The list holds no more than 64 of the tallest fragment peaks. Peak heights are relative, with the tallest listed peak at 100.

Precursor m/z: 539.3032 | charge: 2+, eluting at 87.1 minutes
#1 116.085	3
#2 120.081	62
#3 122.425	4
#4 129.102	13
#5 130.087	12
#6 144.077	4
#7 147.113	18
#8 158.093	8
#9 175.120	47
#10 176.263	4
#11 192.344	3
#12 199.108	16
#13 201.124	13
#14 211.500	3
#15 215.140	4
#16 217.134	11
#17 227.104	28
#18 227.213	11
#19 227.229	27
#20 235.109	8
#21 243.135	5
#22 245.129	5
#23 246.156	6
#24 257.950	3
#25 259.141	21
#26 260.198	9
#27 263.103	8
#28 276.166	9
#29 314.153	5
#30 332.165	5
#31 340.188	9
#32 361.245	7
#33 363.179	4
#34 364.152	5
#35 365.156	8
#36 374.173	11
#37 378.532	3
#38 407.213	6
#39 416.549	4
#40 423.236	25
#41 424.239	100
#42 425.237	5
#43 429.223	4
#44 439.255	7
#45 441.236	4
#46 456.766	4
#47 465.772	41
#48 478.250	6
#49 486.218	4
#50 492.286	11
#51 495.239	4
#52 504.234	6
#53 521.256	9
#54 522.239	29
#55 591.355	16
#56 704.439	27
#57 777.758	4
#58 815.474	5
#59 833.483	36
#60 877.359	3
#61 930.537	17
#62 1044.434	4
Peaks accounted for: 147.113 [y1 +K] | 260.198 [y2 +L] | 361.245 [y3 +T] | 492.286 [y4 +M] | 591.355 [y5 +V] | 704.439 [y6 +I] | 833.483 [y7 +E] | 930.537 [y8 +P] | 465.772 [y8^2] | 245.129 [b2 +FP] | 374.173 [b3 +E] | 129.102 [y1-H2O] | 130.087 [y1-NH3] | 815.474 [y7-H2O] | 456.766 [y8-H2O^2] | 217.134 [a2] | 314.153 [internal-VMT-H2O] | 332.165 [internal-VMT] | 340.188 [internal-PEI] | 439.255 [internal-PEIV] | 120.081 [imm. F]
Peptide call: FPEIVMTLK - very high
Theoretical neutral mass: 1076.5940 Da
Error: -2.0 ppm
Cleavages seen: 8 of 8
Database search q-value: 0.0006
Species: Danio rerio

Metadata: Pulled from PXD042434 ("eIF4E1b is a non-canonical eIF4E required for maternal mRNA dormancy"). Sample origin: Danio rerio. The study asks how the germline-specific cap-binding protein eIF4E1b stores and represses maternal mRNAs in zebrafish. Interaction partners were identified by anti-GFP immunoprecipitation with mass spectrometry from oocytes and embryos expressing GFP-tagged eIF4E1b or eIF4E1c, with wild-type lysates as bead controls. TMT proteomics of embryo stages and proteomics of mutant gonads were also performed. Anti-GFP agarose immunoprecipitation from oocyte or embryo lysates, on-bead tryptic digestion; nanoLC (PepMap C18, 120 min gradient) on Orbitrap Exploris 480 or Orbitrap Eclipse with FAIMS, data-dependent acquisition. The protease used was trypsin. Fragmentation method: HCD.